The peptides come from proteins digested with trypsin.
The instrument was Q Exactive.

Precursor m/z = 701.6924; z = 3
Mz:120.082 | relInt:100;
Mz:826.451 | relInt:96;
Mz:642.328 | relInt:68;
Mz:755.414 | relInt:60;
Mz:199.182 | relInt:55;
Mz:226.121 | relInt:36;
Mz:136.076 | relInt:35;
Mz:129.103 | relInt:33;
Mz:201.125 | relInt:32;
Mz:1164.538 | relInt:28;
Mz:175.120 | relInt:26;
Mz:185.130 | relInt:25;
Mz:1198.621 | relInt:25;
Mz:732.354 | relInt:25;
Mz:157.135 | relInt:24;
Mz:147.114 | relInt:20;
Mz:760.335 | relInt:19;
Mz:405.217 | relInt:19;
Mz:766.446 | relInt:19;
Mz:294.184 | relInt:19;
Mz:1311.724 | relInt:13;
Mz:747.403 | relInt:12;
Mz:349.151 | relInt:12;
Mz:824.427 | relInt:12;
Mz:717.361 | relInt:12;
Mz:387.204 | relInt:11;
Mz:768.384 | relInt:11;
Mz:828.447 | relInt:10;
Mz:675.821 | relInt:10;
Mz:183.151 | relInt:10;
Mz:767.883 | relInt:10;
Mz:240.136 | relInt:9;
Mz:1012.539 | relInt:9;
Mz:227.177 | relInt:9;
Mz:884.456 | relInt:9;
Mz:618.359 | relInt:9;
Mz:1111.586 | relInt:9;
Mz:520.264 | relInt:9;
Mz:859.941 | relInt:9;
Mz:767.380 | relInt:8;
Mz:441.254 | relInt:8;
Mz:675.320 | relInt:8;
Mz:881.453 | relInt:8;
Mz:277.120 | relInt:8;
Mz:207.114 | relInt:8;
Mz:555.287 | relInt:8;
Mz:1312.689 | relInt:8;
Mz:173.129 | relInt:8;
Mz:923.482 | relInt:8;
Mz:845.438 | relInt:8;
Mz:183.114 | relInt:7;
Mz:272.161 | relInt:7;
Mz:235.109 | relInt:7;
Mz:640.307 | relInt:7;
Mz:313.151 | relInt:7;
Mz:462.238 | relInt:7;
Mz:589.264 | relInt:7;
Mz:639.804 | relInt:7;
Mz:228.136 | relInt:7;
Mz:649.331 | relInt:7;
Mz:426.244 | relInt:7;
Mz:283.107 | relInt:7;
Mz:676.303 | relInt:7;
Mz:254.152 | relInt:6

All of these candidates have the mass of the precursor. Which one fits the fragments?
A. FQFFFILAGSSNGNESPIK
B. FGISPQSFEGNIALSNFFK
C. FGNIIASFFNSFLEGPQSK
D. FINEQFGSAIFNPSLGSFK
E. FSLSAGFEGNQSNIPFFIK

Candidate B. The b and y ion matches total 1 for A, 9 for B, 1 for C, 2 for D and 2 for E.

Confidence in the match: almost certain, 99%
Interpreted peaks:
147.114 → y1+
294.184 → y2+
441.254 → y3+
642.328 → y5+
755.414 → y6+
826.451 → y7+
405.217 → b4+
717.361 → b7+
1164.538 → b11+
129.103 → y1-H2O+
313.151 → y5-NH3++
387.204 → b4-H2O+
157.135 → internal IA-CO
173.129 → internal IS-CO
183.114 → internal IS-H2O
185.130 → internal IA
201.125 → internal IS
207.114 → internal SF-CO
226.121 → internal PQ
228.136 → internal NI
235.109 → internal SF
254.152 → internal ALS-H2O
272.161 → internal ALS
277.120 → internal FE
349.151 → internal SNF
462.238 → internal LSNF
589.264 → internal PQSFE
120.082 → imm(F)